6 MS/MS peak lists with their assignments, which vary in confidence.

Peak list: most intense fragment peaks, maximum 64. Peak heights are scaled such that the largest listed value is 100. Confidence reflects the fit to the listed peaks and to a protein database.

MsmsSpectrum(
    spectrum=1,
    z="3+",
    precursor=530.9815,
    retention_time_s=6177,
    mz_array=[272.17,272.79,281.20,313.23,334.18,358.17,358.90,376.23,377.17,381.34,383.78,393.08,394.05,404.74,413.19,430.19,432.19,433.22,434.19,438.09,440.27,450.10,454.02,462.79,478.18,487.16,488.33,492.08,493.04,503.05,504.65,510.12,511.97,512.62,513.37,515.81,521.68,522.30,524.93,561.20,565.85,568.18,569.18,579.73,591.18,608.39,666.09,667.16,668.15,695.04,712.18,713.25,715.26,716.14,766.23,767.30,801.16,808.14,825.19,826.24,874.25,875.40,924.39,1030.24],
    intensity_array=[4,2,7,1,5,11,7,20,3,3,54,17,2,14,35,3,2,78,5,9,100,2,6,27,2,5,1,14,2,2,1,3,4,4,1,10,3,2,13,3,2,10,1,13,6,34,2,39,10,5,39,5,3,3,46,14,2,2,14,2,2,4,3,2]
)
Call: [TMT6plex]-GAPLVVIC[Trioxidation]QGK[TMT6plex]
Match confidence: good, 90%
Chemical formula: C64[13C]8H125N15[15N]2O20S | Explained intensity: 80% | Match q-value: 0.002 | Protein match: Dihydropyrimidinase-related protein 3 (Dpysl3, Q62188)
Peaks accounted for: y1+ at 376.23; y2+ at 433.22; y3+ at 561.20; y3++ at 281.20; y4+ at 712.18; y5+ at 825.19; y5++ at 413.19; y6+ at 924.39; y6++ at 462.79; b2+ at 358.17; b4+ at 568.18; b5+ at 667.16; b5++ at 334.18; b6+ at 766.23; b6++ at 383.78; b7++ at 440.27; b8++ at 515.81; b9++ at 579.73; b10++ at 608.39; prec-H2O+++ at 524.93; y1+ isotope at 377.17; y2+ isotope at 434.19; b4+ isotope at 569.18; b5+ isotope at 668.15; y4+ isotope at 713.25; b6+ isotope at 767.30; y5+ isotope at 826.24

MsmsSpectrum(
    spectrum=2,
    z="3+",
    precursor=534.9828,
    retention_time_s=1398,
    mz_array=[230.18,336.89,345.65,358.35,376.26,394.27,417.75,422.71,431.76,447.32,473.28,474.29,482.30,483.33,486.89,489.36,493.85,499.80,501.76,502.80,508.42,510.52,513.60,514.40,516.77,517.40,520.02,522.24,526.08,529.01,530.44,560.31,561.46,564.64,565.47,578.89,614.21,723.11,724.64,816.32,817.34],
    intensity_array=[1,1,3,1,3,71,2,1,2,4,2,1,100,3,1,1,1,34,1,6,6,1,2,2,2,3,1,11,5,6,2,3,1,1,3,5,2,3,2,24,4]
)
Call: [TMT6plex]-RSQAN[Deamidated]GAGALAK[TMT6plex]
Match confidence: firm, 98%
Chemical formula: C62[13C]8H121N19[15N]2O21 | Explained intensity: 41% | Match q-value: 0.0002 | Protein match: Poly(A)-specific ribonuclease PARN (Parn, Q8VDG3)
Peaks accounted for: y1+ at 376.26; y2+ at 447.32; y3+ at 560.31; y7+ at 816.32; b2+ at 473.28; b5++ at 394.27; b9++ at 522.24; b10++ at 578.89; prec-H2O+++ at 529.01; y3+ isotope at 561.46; y7+ isotope at 817.34

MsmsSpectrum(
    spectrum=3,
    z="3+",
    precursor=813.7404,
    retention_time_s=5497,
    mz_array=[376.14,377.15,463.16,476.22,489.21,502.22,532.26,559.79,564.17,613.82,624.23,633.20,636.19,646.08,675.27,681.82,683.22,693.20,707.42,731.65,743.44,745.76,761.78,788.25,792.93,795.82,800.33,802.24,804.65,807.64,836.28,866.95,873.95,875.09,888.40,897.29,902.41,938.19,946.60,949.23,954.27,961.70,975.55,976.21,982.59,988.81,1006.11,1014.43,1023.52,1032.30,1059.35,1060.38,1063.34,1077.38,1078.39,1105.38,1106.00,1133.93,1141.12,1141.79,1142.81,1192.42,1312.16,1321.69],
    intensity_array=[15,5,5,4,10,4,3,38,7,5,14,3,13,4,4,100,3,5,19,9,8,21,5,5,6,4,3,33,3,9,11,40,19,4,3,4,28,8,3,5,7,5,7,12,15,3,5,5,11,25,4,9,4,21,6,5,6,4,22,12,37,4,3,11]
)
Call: [TMT6plex]-GYEGWLAGYQMNFETSK[TMT6plex]
Match confidence: good, 90%
Chemical formula: C106[13C]8H165N23[15N]2O32S | Explained intensity: 21% | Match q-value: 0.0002 | Protein match: Non-selective voltage-gated ion channel VDAC1 (Vdac1, Q60932) | Cleavage: one end was not made by the enzyme
Peaks accounted for: y1+ at 376.14; y13++ at 902.41; y16++ at 1077.38; b4+ at 636.19; b8++ at 532.26; b9++ at 613.82; b11++ at 743.44; b13++ at 873.95; b16++ at 1032.30; b16-H2O++ at 1023.52; y1+ isotope at 377.15

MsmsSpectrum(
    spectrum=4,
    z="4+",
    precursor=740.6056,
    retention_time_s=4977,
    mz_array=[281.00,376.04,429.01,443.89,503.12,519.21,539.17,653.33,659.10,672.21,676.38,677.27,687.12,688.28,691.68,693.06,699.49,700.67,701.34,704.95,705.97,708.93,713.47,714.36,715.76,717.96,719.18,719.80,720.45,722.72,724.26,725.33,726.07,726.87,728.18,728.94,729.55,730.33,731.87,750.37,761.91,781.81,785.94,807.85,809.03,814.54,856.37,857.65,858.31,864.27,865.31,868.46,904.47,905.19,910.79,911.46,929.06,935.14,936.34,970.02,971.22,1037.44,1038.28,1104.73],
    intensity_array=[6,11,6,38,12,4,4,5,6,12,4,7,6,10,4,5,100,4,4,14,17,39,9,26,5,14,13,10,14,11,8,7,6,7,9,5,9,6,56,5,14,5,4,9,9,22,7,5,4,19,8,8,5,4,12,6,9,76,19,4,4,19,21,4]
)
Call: [TMT6plex]-C[Carbamidomethyl]ESAPGC[Carbamidomethyl]GVWQRPMIDNPNYK[TMT6plex] plus a sodium ion in place of a proton (+21.982 Da), site not determined
Match confidence: tentative, 40%
Peaks accounted for: y3+ at 653.33; y4+ at 750.37; y5+ at 864.27; y16+++ at 729.55; y17+++ at 761.91; b2+ at 519.21; b4+ at 677.27; y1+ or y4++ at 376.04; y5+ isotope at 865.31

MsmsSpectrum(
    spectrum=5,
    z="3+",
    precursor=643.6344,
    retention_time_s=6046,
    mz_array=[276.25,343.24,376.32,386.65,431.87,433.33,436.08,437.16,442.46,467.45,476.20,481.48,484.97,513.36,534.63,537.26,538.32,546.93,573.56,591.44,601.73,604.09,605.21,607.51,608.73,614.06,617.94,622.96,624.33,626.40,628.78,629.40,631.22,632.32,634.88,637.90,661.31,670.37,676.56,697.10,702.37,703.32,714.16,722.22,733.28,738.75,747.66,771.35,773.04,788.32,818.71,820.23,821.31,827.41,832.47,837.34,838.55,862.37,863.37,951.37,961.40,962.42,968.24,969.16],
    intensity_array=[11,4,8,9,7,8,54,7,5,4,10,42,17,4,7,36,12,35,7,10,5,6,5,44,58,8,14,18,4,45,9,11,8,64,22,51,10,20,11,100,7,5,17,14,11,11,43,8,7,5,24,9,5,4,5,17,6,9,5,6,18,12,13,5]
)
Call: [TMT6plex]-MIVEC[Carbamidomethyl]VMN[Deamidated]NATC[Carbamidomethyl]TR
Match confidence: fair, 75%
Could also be: [TMT6plex]-MIVEC[Carbamidomethyl]VMNN[Deamidated]ATC[Carbamidomethyl]TR, speculative, 15%
The peaks do not settle the modification site.
Protein match: Fatty acid-binding protein 5 (Fabp5, Q05816)
Peaks accounted for for the first candidate: y2+ at 276.25; y3+ at 436.08; y4+ at 537.26; y6+ at 722.22; y7+ at 837.34; y8+ at 968.24; y8++ at 484.97; y10++ at 614.06; b4+ at 702.37; b5+ at 862.37; b6+ at 961.40; b7++ at 546.93; b9++ at 661.31; b10++ at 697.10; b11++ at 747.66; b12++ at 827.41; prec-H2O+++ at 637.90; y3+ isotope at 437.16; y4+ isotope at 538.32; b5+ isotope at 863.37; b6+ isotope at 962.42; y8+ isotope at 969.16

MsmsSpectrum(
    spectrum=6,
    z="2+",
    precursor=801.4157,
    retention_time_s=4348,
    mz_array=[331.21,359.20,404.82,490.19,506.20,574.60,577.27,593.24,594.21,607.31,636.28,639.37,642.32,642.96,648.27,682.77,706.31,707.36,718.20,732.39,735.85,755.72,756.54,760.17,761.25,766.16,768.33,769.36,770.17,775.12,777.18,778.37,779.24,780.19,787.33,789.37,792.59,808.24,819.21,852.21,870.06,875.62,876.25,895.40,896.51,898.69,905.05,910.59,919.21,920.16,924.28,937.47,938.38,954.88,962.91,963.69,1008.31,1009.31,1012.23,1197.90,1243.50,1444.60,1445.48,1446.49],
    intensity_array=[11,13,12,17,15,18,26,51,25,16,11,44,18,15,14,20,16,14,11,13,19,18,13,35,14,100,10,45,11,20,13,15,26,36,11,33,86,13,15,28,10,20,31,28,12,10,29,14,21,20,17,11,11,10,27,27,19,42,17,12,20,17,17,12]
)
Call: [TMT6plex]-EFSAC[Carbamidomethyl]AIGC[Carbamidomethyl]K[TMT6plex] as its M+1 isotope
Match confidence: firm, 99%
Chemical formula: C63[13C]8H115N15[15N]2O20S2 | Explained intensity: 13% | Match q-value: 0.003 | Protein match: Ectoderm-neural cortex protein 1 (Enc1, O35709)
Peaks accounted for: y4+ at 706.31; y6+ at 937.47; b1+ at 359.20; b2+ at 506.20; b6+ at 895.40; a1+ at 331.21; a4+ at 636.28; y3+ or b3+ at 593.24; b7+ or y7+ at 1008.31; b6+ isotope at 896.51

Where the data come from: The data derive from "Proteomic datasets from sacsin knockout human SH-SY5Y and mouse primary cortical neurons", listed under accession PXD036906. This sample is of Mus musculus origin. Enzyme: trypsin. These are CID spectra. Expect fragment mass errors of up to 0.5 m/z.